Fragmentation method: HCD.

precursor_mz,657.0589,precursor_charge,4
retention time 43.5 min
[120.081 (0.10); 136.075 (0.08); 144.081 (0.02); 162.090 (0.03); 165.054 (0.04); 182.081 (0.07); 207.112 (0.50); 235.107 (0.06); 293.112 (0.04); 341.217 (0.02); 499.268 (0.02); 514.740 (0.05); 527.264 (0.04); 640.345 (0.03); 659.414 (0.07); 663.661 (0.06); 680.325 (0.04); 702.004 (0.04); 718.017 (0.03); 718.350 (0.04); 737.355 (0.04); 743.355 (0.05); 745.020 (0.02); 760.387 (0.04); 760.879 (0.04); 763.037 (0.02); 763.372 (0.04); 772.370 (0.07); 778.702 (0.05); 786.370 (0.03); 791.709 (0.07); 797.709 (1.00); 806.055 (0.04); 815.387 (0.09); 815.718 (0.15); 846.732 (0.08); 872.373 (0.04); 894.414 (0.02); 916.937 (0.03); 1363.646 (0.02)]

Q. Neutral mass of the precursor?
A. First m/z − 1.00728, then × 4: 2624.206 Da.

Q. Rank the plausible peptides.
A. SFGTEDRPTDRPAPPREEIYEY (secure, 99%)

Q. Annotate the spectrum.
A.
120.081	F immonium
136.075	Y immonium
182.081	y1
207.112	a2
235.107	b2
293.112	y2-H2O
663.661	y16+++
702.004	y17+++
718.017	b19+++
718.350	b19+++ isotope
745.020	y18+++
772.370	b20+++
778.702	y19+++
797.709	y20+++
815.387	b21+++
815.718	b21+++ isotope
846.732	y21+++
916.937	y15++
1363.646	y11

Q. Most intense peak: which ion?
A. At m/z 797.709 the ion is y20+++, which denotes the last 20 residues (GTEDRPTDRPAPPREEIYEY), charge 3+.

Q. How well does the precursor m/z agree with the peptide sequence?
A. theoretical_mz=657.0609; error=-3.0 ppm.

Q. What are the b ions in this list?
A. b2, b19, b20 and b21.

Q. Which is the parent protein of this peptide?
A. Protein LSM14 homolog B (LSM14B, Q9BX40), residues 45 to 66.